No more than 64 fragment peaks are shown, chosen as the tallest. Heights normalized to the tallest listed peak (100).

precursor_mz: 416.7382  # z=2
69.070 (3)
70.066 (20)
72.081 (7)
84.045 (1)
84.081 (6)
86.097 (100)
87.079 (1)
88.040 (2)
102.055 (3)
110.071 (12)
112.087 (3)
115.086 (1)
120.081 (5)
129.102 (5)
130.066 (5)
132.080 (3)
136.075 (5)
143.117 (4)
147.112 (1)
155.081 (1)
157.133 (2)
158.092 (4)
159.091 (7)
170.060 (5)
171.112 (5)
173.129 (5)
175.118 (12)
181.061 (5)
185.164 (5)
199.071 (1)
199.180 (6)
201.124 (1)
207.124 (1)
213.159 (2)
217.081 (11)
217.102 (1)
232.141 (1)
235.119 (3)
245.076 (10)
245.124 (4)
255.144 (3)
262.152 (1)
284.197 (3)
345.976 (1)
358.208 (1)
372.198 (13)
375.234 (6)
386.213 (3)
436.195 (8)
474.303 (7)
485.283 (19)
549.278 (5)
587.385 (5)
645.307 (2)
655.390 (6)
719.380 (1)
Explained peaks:
175.12: y1 +R
232.14: y2 +G
436.20: y4 +GM[Oxidation]
549.28: y5 +I
719.38: y7 +GI
171.11: b2 +LG
284.20: b3 +I
158.09: y1-NH3
372.20: y4-CH4SO
485.28: y5-CH4SO
655.39: y7-CH4SO
143.12: a2
86.10: Imm-L/I
112.09: Imm-R-NH3
Match: LGIIGM[Oxidation]GR, very strong, 99%
Modified residues: oxidation on M6 | Chemical formula: C35H65N11O10S | Calculated monoisotopic mass: 831.4637 Da | Precursor mass error: -2.2 ppm | Matched intensity: 51% | Bonds covered: 6 of 7 | Measured neutral mass: 831.462 Da

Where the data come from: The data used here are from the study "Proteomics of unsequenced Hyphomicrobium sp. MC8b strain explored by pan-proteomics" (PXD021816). Organism of origin: Hyphomicrobium sp. MC8b. Conditions of this sample: strain: MC8b; material: cells; medium: mineral minimal medium; time: exponential phase; genome: PRJEB40967. Proteolysis: trypsin. The mass spectrometer used for acquisition was Q Exactive HF.